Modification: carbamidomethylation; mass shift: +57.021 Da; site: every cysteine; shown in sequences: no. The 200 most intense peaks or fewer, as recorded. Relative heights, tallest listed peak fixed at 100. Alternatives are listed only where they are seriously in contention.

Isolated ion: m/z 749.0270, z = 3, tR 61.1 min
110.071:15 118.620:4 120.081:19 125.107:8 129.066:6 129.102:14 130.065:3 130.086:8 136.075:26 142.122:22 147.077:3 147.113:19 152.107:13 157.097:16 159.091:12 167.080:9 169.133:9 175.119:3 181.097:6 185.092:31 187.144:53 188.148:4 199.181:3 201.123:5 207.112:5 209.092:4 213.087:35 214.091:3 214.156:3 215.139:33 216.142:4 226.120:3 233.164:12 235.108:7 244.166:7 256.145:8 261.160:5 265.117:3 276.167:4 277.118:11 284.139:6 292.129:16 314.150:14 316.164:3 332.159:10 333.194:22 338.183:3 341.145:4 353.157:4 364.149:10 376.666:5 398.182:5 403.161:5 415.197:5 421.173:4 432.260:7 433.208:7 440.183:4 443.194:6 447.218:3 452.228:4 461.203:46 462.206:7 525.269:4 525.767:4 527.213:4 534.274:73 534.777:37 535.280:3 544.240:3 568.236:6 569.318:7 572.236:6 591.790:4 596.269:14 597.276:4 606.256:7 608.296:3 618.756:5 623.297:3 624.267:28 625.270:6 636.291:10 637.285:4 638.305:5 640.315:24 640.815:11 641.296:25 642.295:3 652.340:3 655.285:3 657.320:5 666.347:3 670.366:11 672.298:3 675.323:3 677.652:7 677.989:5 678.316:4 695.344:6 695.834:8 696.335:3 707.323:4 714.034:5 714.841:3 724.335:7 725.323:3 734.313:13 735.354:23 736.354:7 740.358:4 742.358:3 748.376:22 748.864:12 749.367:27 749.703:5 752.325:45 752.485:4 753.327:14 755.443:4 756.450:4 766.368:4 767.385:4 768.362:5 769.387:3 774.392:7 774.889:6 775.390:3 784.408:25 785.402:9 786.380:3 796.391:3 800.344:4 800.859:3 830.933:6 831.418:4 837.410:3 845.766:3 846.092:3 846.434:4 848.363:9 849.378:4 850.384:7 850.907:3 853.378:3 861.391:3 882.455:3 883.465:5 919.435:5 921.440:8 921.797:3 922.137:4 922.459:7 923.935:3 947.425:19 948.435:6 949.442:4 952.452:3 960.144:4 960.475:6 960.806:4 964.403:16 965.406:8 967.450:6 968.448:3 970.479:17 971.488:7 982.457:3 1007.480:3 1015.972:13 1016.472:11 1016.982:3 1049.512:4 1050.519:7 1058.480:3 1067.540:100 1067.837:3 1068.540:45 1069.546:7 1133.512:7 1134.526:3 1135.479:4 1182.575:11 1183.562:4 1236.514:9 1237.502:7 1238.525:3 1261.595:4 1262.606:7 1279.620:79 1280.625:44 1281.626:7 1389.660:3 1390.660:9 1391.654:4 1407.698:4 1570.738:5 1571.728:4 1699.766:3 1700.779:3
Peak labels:
147.113: y1 +K
333.194: y2 +W
432.260: y3 +V
569.318: y4 +H
670.366: y5 +T
784.408: y6 +N
970.479: y7 +W
1067.540: y8 +P
534.274: y8²⁺
1182.575: y9 +D
591.790: y9²⁺
1279.620: y10 +P
640.315: y10²⁺
1570.738: y12 +YQ
923.935: y14²⁺ +FE
967.450: y15²⁺ +S
1015.972: y16²⁺ +P
677.652: y16³⁺
215.139: b2 +LT
129.102: y1-H2O
130.086: y1-NH3
316.164: y2-NH3
767.385: y6-NH3
1050.519: y8-NH3
525.269: y8-H2O²⁺
1389.660: y11-H2O
1390.660: y11-NH3
695.344: y11-H2O²⁺
695.834: y11-NH3²⁺
657.320: b6-H2O
187.144: a2
157.097: int PS-CO
167.080: int PS-H2O
185.092: int PS
207.112: int SF-CO
213.087: int PD
226.120: int QP
235.108: int SF
256.145: int PW-CO
277.118: int FE
284.139: int PW
292.129: int YQ
314.150: int PSF-H2O
332.159: int PSF
338.183: int THV
341.145: int QPD
353.157: int NTH
364.149: int SFE
398.182: int PWN
403.161: int EYQ-H2O
421.173: int EYQ
433.208: int TPSF
440.183: int FEY
452.228: int NTHV
461.203: int PSFE
527.213: int SFEY
568.236: int FEYQ
624.267: int PSFEY
636.291: int PWNTH
735.354: int PWNTHV
752.325: int PSFEYQ
110.071: imm H
120.081: imm F
136.075: imm Y
159.091: imm W
188.148: a2+i
214.091: int PD+i
216.142: b2+i
462.206: int PSFE+i
525.767: y8-H2O²⁺+i
534.777: y8²⁺+i
535.280: y8²⁺+2i
625.270: int PSFEY+i
640.815: y10²⁺+i
677.989: y16³⁺+i
696.335: y11-NH3²⁺+i
736.354: int PWNTHV+i
753.327: int PSFEYQ+i
971.488: y7+i
1016.472: y16²⁺+i
1016.982: y16²⁺+2i
1068.540: y8+i
1069.546: y8+2i
1280.625: y10+i
1281.626: y10+2i
1391.654: y11-NH3+i
Best match: LTPSFEYQPDPWNTHVWK
Confidence: firm
PTMs: none
Molecular formula: C107H145N25O29
Theoretical neutral mass: 2244.0640 Da
Precursor mass error: -2.2 ppm
Bond coverage: 14 of 17
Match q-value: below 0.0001

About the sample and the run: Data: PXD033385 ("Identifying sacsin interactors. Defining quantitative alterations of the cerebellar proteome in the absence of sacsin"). Species listed for the study: Homo sapiens and Mus musculus. Enzyme used for proteolysis: trypsin. Peptide fragmentation: HCD.